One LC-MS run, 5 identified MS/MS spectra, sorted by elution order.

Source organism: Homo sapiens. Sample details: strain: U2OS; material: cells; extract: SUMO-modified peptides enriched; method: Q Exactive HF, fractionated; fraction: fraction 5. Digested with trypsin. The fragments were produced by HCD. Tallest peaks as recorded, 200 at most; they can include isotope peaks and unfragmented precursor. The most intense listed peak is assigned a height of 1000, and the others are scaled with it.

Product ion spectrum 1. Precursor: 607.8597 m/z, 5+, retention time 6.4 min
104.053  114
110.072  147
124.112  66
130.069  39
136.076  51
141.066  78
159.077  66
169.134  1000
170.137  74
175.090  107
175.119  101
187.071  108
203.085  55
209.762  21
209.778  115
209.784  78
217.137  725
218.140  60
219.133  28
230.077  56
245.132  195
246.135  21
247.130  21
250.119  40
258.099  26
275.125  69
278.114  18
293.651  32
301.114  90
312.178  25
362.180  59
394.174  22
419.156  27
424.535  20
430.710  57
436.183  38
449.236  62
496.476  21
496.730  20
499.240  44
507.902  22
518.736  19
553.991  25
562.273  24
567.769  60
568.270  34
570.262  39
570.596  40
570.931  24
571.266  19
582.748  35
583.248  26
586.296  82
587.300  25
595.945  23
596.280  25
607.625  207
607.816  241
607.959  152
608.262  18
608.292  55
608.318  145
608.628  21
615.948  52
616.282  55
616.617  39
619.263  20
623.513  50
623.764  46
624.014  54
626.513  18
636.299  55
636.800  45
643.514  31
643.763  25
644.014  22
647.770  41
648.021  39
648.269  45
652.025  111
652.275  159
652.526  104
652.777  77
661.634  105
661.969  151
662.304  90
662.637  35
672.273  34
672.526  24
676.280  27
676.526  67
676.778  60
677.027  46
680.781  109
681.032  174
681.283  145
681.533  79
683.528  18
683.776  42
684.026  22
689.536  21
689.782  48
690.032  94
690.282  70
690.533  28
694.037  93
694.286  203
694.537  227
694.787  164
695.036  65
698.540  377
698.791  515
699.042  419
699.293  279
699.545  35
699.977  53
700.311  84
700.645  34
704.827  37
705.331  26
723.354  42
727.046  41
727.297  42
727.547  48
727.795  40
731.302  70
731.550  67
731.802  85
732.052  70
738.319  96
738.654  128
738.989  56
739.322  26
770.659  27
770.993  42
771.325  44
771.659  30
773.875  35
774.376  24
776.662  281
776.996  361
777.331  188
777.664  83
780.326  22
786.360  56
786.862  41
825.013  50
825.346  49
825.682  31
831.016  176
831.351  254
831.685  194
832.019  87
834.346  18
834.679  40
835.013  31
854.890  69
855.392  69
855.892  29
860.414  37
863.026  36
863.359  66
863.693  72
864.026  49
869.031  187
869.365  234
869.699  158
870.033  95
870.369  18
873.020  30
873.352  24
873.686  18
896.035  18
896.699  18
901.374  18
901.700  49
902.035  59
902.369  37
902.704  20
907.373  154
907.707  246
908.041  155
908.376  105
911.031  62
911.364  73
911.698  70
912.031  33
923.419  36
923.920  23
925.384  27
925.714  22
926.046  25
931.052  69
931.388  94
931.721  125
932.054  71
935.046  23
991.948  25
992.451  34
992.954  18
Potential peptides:
  LMADNYDDDHHHYHHHHHHHHHR [very strong, 99%]
What each peak is:
- 217.137: a2+
- 776.996: y17+++ 13C
- 776.662: y17+++
- 831.351: y18+++ 13C
- 907.707: y20+++ 13C
- 869.365: y19+++ 13C
- 245.132: b2+
- 831.685: y18+++ 13C2
- 777.331: y17+++ 13C2
- 869.031: y19+++
- 831.016: y18+++
- 869.699: y19+++ 13C2
- 908.041: y20+++ 13C2
- 907.373: y20+++
- 661.969: y14+++ 13C
- 110.072: immonium H
- 738.654: y16+++ 13C
- 931.721: y21+++ 13C2
- 104.053: immonium M
- 661.634: y14+++
- 908.376: y20+++ 13C3
- 175.119: y1+
- 738.319: y16+++
- 870.033: y19+++ 13C3
- 931.388: y21+++ 13C
- 662.304: y14+++ 13C2
- 301.114: internal ADN
- 832.019: y18+++ 13C3
- 700.311: y15+++ 13C
- 777.664: y17+++ 13C3
- 586.296: y4+
- 932.054: y21+++ 13C3
- 855.392: y12++ 13C
- 931.052: y21+++
- 854.890: y12++
- 449.236: y3+
- 567.769: y8++
- 218.140: a2+ 13C
- 362.180: y5++
- 430.710: y6++
- 786.360: y11++
- 738.989: y16+++ 13C2
- 616.282: y13+++ 13C
- 636.299: y9++
- 699.977: y15+++
- 615.948: y13+++
- 136.076: immonium Y
- 636.800: y9++ 13C
- 499.240: y7++
- 723.354: y5+
- 786.862: y11++ 13C
- 570.596: y12+++ 13C
- 616.617: y13+++ 13C2
- 570.262: y12+++
- 860.414: y6+
- 704.827: y10++
- 923.419: y13++
- 662.637: y14+++ 13C3
- 700.645: y15+++ 13C2
- 568.270: y8++ 13C
- 992.451: y14++ 13C
- 293.651: y4++
- 855.892: y12++ 13C2
- 705.331: y10++ 13C
- 739.322: y16+++ 13C3
- 587.300: y4+ 13C
- 991.948: y14++
- 312.178: y2+
- 570.931: y12+++ 13C2
- 923.920: y13++ 13C
- 246.135: b2+ 13C
- 424.535: y9+++
- 571.266: y12+++ 13C3
- 992.954: y14++ 13C2

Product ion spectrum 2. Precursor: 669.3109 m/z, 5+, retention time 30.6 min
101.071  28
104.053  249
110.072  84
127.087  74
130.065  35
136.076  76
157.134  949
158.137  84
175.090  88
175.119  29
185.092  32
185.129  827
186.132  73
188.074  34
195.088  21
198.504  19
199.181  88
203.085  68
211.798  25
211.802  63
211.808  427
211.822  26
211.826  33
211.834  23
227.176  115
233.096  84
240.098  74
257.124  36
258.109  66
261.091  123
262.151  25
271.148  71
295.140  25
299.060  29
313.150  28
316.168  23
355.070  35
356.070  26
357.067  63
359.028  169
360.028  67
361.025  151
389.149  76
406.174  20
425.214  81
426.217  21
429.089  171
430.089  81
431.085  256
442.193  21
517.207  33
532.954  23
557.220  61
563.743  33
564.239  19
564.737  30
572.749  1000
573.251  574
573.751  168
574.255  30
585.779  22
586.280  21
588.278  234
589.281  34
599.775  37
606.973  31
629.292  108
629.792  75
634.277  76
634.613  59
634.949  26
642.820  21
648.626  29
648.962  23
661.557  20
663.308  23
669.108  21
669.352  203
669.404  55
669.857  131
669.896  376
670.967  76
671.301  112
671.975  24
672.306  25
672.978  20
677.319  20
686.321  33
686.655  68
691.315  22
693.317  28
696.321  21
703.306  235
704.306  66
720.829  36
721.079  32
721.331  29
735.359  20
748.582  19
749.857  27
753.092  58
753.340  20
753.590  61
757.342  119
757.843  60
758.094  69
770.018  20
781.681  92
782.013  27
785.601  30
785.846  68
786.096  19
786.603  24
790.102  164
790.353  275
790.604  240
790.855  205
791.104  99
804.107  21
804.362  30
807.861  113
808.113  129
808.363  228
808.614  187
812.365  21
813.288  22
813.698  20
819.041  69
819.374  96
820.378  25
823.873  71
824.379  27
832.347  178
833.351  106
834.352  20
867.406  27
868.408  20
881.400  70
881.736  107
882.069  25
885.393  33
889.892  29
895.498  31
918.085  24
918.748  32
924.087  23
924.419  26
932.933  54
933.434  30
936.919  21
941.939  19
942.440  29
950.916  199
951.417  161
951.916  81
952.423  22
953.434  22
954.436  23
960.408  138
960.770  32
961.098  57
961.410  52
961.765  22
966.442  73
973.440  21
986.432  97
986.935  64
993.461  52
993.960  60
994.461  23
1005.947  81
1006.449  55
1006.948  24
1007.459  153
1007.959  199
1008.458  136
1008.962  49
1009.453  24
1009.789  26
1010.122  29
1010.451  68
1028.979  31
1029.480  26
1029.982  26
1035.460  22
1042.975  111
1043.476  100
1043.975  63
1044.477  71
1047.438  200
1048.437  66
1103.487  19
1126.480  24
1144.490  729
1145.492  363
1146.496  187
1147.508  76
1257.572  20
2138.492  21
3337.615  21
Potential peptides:
  LAMEQQWLHGHPHMHGGHLPSQEDYYSR as its M+1 isotope [strong, 90%]
What each peak is:
- 572.749: y9++
- 157.134: a2+
- 185.129: b2+
- 1144.490: y9+
- 573.251: y9++ 13C
- 1145.492: y9+ 13C
- 104.053: immonium M
- 703.306: y5+
- 588.278: y4+
- 1047.438: y8+
- 1146.496: y9+ 13C2
- 832.347: y6+
- 573.751: y9++ 13C2
- 960.408: y7+
- 261.091: internal ME
- 671.301: y17+++ 13C
- 1042.975: b18++
- 629.292: y10++
- 833.351: y6+ 13C
- 1043.476: b18++ 13C
- 819.374: y21+++ 13C
- 175.090: internal AM-CO
- 110.072: immonium H
- 158.137: a2+ 13C
- 233.096: internal ME-CO
- 1005.947: y17++
- 425.214: y3+
- 389.149: internal MEQ
- 670.967: y17+++
- 1147.508: y9+ 13C3
- 136.076: immonium Y
- 629.792: y10++ 13C
- 240.098: internal EQ-H2O
- 186.132: b2+ 13C
- 966.442: y24+++
- 1044.477: b18++ 13C3
- 819.041: y21+++
- 203.085: internal AM
- 704.306: y5+ 13C
- 258.109: internal EQ
- 1048.437: y8+ 13C
- 1043.975: b18++ 13C2
- 557.220: internal PSQED
- 1006.449: y17++ 13C
- 961.410: y7+ 13C
- 257.124: internal QQ
- 589.281: y4+ 13C
- 517.207: internal MEQQ
- 563.743: y9-H2O++
- 185.092: internal PS
- 918.748: b24+++
- 574.255: y9++ 13C3
- 175.119: y1+
- 101.071: immonium Q
- 313.150: internal PSQ
- 262.151: y2+
- 295.140: internal PSQ-H2O
- 1126.480: y9-H2O+
- 1006.948: y17++ 13C2
- 316.168: b3+
- 426.217: y3+ 13C
- 442.193: internal PSQE
- 669.108: precursor^5
- 195.088: internal HG
- 834.352: y6+ 13C2
- 1257.572: y10+

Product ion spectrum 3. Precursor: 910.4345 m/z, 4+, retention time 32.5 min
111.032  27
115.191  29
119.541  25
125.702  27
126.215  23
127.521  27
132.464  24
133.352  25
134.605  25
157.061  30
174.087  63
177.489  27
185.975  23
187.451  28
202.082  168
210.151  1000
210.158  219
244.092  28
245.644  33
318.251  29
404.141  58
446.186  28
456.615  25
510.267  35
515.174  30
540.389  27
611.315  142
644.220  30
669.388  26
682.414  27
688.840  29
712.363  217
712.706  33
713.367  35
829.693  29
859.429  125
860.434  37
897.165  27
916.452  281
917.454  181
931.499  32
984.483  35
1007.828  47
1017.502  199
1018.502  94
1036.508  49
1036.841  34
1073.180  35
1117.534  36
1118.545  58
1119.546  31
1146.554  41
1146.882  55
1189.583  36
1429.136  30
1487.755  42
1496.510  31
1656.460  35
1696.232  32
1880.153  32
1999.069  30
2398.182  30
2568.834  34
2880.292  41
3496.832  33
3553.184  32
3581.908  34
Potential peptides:
  NSSDQSASGPAAGGHHQPLHQSPLSATTGFTTSTFR as its M+1 isotope [strong, 85%]
What each peak is:
- 916.452: y8+
- 712.363: y6+
- 1017.502: y9+
- 917.454: y8+ 13C
- 202.082: b2+
- 611.315: y5+
- 859.429: y7+
- 1018.502: y9+ 13C
- 174.087: a2+
- 404.141: b4+
- 1118.545: y10+
- 860.434: y7+ 13C
- 1189.583: y11+
- 510.267: y4+
- 713.367: y6+ 13C
- 1119.546: y10+ 13C
- 515.174: b5-NH3+

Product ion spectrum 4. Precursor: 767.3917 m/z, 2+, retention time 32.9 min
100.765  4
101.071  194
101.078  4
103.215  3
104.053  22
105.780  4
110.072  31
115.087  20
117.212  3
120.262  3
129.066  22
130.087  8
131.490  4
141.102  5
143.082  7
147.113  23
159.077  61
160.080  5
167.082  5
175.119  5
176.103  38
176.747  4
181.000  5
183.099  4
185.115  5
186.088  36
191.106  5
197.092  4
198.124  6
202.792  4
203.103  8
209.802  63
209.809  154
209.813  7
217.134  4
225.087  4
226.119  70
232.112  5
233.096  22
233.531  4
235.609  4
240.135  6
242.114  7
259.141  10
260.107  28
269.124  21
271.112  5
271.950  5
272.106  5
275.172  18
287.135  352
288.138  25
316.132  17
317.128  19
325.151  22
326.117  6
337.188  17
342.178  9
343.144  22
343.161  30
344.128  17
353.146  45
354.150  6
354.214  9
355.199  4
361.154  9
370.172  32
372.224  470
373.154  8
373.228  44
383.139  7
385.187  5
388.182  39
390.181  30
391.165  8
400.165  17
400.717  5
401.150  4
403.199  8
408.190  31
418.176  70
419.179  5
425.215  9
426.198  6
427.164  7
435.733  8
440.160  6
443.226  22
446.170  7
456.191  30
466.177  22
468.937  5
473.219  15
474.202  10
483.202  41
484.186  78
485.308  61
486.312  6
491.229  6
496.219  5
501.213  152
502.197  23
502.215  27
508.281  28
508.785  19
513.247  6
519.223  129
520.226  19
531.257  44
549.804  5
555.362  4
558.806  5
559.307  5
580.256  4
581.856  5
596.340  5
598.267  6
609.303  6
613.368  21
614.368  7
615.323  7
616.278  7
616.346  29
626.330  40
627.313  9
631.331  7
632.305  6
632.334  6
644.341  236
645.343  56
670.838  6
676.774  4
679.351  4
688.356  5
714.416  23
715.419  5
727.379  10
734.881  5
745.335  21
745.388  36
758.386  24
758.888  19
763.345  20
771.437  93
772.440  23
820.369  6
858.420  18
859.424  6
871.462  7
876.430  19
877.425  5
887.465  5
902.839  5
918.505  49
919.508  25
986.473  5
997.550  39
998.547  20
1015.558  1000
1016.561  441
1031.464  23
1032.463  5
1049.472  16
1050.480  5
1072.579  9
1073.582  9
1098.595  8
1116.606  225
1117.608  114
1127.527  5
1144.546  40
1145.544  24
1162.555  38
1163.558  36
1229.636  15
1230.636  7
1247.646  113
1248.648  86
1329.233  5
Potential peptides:
  TGQMTPFGTQIPQK [very strong, 99%]
What each peak is:
- 1015.558: y9+
- 372.224: y3+
- 1016.561: y9+ 13C
- 287.135: b3+
- 644.341: internal PFGTQI
- 1116.606: y10+
- 101.071: immonium Q
- 501.213: b5-H2O+
- 519.223: b5+
- 1117.608: y10+ 13C
- 1247.646: y11+
- 771.437: y7+
- 1248.648: y11+ 13C
- 418.176: b4+
- 226.119: internal PQ
- 159.077: b2+
- 485.308: y4+
- 645.343: internal PFGTQI 13C
- 918.505: y8+
- 373.228: y3+ 13C
- 531.257: internal PFGTQ
- 1144.546: b11-H2O+
- 997.550: y9-H2O+
- 1162.555: b11+
- 1163.558: b11+ 13C
- 186.088: internal GQ
- 390.181: a4+
- 508.281: y9++
- 260.107: internal QM
- 502.215: b5-H2O+ 13C
- 288.138: b3+ 13C
- 919.508: y8+ 13C
- 1145.544: b11-H2O+ 13C
- 758.386: precursor-H2O++
- 502.197: b5-NH3+
- 1031.464: b10-H2O+
- 772.440: y7+ 13C
- 147.113: y1+
- 714.416: y6+
- 233.096: internal MT
- 343.144: internal QMT-H2O
- 104.053: immonium M
- 745.335: b7-H2O+
- 269.124: b3-H2O+
- 613.368: y5+
- 763.345: b7+
- 998.547: y9-H2O+ 13C
- 758.888: precursor-H2O++ 13C
- 508.785: y9++ 13C
- 520.226: b5+ 13C
- 317.128: internal GQM
- 275.172: y2+
- 400.165: b4-H2O+
- 1049.472: b10+
- 1229.636: y11-H2O+
- 259.141: a3+
- 354.214: y3-H2O+
- 361.154: internal QMT
- 403.199: internal TPFG
- 1098.595: y10-H2O+
- 130.087: y1-NH3+
- 616.278: b6+
- 1230.636: y11-H2O+ 13C
- 615.323: y11-H2O++
- 614.368: y5+ 13C
- 820.369: b8+
- 598.267: b6-H2O+
- 486.312: y4+ 13C
- 198.124: internal PQ-CO
- 491.229: a5+
- 232.112: internal QM-CO
- 559.307: y10++ 13C
- 558.806: y10++
- 1050.480: b10+ 13C
- 1032.463: b10-H2O+ 13C
- 596.340: y5-NH3+
- 688.356: y12++
- 549.804: y10-H2O++
- 715.419: y6+ 13C
- 160.080: b2+ 13C
- 419.179: b4+ 13C
- 401.150: b4-NH3+
- 355.199: y3-NH3+
- 679.351: y12-H2O++

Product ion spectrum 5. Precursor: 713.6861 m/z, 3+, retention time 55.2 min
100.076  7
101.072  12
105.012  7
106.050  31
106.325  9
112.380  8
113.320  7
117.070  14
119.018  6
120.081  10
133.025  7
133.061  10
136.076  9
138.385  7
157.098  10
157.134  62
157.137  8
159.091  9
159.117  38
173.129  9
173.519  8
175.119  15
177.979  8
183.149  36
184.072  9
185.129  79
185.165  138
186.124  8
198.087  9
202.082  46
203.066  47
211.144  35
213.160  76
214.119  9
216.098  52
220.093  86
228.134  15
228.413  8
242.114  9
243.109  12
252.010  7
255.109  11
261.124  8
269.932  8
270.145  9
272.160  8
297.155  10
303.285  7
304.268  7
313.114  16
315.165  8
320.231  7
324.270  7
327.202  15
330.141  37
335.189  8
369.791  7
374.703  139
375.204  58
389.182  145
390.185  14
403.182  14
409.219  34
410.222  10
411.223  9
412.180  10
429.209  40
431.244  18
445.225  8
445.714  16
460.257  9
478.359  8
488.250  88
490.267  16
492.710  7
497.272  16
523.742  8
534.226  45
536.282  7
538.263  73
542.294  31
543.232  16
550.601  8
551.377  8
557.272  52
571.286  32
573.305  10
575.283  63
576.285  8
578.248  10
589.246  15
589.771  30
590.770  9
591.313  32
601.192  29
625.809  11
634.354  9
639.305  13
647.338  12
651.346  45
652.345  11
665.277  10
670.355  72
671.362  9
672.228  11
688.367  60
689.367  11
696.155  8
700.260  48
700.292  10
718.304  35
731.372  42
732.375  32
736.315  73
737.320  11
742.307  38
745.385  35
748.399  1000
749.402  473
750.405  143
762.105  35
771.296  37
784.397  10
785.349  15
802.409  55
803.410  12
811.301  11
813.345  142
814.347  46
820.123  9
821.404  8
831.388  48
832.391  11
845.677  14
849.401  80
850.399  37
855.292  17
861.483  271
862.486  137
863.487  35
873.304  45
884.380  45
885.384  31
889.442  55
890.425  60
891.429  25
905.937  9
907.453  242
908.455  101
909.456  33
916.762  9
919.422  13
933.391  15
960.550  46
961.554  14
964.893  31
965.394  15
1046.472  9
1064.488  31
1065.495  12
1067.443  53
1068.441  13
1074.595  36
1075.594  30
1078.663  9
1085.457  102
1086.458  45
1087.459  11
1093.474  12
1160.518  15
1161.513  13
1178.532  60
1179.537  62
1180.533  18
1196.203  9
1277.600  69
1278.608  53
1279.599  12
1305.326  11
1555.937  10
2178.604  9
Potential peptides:
  LASSDDFISQNVIPLEAYR as its M+1 isotope [strong, 90%]
What each peak is:
- 748.399: y6+
- 749.402: y6+ 13C
- 861.483: y7+
- 750.405: y6+ 13C2
- 374.703: y6++
- 185.165: internal VI-CO
- 862.486: y7+ 13C
- 849.401: b8+
- 185.129: b2+
- 213.160: internal VI
- 538.263: y4+
- 736.315: b7+
- 1277.600: b12+
- 157.134: a2+
- 1179.537: b11+ 13C
- 1178.532: b11+
- 375.204: y6++ 13C
- 1278.608: b12+ 13C
- 216.098: internal SQ
- 831.388: b8-H2O+
- 203.066: internal SD
- 960.550: y8+
- 651.346: y5+
- 731.372: y6-NH3+
- 429.209: internal SQNV
- 330.141: internal SQN
- 850.399: b8+ 13C
- 183.149: internal IP-CO
- 1074.595: y9+
- 718.304: b7-H2O+
- 863.487: y7+ 13C2
- 211.144: internal IP
- 409.219: y3+
- 732.375: y6-NH3+ 13C
- 1064.488: b10+
- 1075.594: y9+ 13C
- 431.244: y7++
- 1180.533: b11+ 13C2
- 1160.518: b11-H2O+
- 327.202: internal NVI
- 589.246: b6+
- 175.119: y1+
- 961.554: y8+ 13C
- 1161.513: b11-H2O+ 13C
- 243.109: internal QN
- 1065.495: b10+ 13C
- 101.072: immonium Q
- 652.345: y5+ 13C
- 832.391: b8-H2O+ 13C
- 737.320: b7+ 13C
- 410.222: y3+ 13C
- 120.081: immonium F
- 214.119: internal NV
- 198.087: internal SQ-H2O
- 411.223: internal PLEA
- 1046.472: b10-H2O+
- 136.076: immonium Y
- 186.124: internal NV-CO
- 821.404: a8+
- 261.124: y4-NH3++
- 272.160: b3+